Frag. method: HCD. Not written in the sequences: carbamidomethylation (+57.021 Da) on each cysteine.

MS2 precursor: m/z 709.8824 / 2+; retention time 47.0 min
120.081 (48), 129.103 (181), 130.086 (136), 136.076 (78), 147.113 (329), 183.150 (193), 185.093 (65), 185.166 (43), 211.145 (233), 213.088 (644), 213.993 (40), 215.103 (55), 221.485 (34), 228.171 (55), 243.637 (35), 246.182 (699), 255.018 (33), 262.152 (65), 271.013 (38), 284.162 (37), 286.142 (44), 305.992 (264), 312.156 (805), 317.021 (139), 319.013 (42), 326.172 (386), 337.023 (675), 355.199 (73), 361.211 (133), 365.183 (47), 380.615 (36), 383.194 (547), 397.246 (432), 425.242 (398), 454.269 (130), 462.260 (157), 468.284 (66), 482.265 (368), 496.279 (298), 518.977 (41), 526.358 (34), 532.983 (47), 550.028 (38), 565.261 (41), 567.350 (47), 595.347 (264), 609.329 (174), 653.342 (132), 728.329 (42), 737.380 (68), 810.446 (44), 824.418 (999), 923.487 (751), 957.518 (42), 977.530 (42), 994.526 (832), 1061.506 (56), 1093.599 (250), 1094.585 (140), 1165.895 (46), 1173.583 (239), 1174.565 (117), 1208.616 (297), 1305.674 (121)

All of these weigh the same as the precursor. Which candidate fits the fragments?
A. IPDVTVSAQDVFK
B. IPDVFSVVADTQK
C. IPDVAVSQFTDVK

The answer is C. Matched b and y fragment ions: 9 for A, 9 for B and 21 for C.

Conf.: 0.99
Labelled peaks: 147.11 y(1) | 246.18 y(2) | 361.21 y(3) | 462.26 y(4) | 609.33 y(5) | 737.38 y(6) | 824.42 y(7) | 923.49 y(8) | 994.53 y(9) | 1093.60 y(10) | 1208.62 y(11) | 1305.67 y(12) | 653.34 y(12)^2+ | 211.15 b(2) | 326.17 b(3) | 425.24 b(4) | 496.28 b(5) | 595.35 b(6) | 810.45 b(8) | 957.52 b(9) | 1173.58 b(11) | 129.10 y(1)-18 | 130.09 y(1)-17 | 228.17 y(2)-18 | 183.15 a(2) | 397.25 a(4) | 468.28 a(5) | 567.35 a(6) | 185.09 internal PD-28 | 213.09 internal PD | 215.10 internal DV | 286.14 internal DVA | 312.16 internal PDV | 383.19 internal PDVA | 482.27 internal PDVAV | 120.08 imm F